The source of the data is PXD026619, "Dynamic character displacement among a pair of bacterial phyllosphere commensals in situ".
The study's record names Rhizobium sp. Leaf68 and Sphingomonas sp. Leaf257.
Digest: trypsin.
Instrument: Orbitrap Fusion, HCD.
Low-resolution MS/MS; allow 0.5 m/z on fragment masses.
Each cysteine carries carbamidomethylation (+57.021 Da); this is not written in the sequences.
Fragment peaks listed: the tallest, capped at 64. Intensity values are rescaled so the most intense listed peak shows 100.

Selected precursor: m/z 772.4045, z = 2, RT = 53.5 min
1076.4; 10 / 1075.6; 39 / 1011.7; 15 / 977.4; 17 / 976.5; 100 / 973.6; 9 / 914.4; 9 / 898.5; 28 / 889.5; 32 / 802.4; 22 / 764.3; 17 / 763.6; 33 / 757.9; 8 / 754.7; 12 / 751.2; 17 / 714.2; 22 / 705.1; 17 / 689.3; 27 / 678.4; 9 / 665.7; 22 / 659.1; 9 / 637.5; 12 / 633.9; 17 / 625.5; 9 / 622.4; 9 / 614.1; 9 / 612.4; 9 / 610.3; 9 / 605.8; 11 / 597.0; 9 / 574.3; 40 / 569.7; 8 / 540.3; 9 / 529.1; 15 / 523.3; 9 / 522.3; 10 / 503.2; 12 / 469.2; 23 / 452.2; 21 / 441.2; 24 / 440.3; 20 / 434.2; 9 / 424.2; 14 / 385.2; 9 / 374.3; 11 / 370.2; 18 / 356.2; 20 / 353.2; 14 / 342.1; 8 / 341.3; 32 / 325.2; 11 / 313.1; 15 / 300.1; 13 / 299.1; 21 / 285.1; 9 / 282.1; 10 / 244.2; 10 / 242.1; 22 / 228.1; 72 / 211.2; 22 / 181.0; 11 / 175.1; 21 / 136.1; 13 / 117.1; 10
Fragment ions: 175.1 -> y1 +R; 374.3 -> y3 +QA; 503.2 -> y4 +E; 574.3 -> y5 +A; 689.3 -> y6 +D; 802.4 -> y7 +L; 889.5 -> y8 +S; 976.5 -> y9 +S; 1075.6 -> y10 +V; 659.1 -> y13++ +AGL; 228.1 -> b2 +VQ; 299.1 -> b3 +A; 356.2 -> b4 +G; 469.2 -> b5 +L; 211.2 -> b2-NH3; 282.1 -> b3-NH3; 452.2 -> b5-NH3; 637.5 -> b7-H2O; 441.2 -> a5; 540.3 -> a6; 763.6 -> parent-H2O++; 977.4 -> y9 13C; 1076.4 -> y10 13C
ID: VQAGLVSSLDAEQAR - 0.99
Calculated mass: 1542.8002 Da; Share of listed intensity explained: 53%